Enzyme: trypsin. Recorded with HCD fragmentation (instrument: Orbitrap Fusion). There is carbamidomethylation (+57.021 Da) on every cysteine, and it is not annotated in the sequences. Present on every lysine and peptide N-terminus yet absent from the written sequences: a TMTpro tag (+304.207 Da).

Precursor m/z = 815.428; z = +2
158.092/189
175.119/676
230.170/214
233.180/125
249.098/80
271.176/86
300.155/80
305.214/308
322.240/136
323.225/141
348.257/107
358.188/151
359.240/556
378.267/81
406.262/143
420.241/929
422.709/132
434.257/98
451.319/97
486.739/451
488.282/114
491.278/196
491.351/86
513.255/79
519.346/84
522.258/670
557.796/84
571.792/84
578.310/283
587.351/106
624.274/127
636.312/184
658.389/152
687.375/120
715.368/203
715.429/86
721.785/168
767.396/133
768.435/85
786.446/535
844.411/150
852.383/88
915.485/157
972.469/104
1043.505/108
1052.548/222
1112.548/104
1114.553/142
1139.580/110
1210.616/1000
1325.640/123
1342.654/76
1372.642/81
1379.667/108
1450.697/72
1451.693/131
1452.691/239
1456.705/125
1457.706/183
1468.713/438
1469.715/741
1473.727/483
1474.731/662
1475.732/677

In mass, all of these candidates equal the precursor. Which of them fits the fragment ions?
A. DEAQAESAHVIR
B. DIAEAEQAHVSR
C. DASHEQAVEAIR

DASHEQAVEAIR, candidate C. b and y ion matches: 4 for A, 3 for B and 22 for C.

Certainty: 99%
Matched peaks: 158.092 is y1-NH3, 175.119 is y1, 271.176 is y2-NH3, 300.155 is int(AVE), 305.214 is cleaved tag, 359.240 is y3, 420.241 is b1, 486.739 is b6^2, 488.282 is y4, 491.278 is b2, 513.255 is b7-H2O^2, 522.258 is b7^2, 571.792 is b8^2, 578.310 is b3, 587.351 is y5, 636.312 is b9^2, 658.389 is y6, 687.375 is a4, 715.368 is b4, 768.435 is y7-H2O, 786.446 is y7, 844.411 is b5, 915.485 is y8, 972.469 is b6, 1043.505 is b7, 1052.548 is y9, 1139.580 is y10, 1210.616 is y11, 1325.640 is b10-NH3, 1342.654 is b10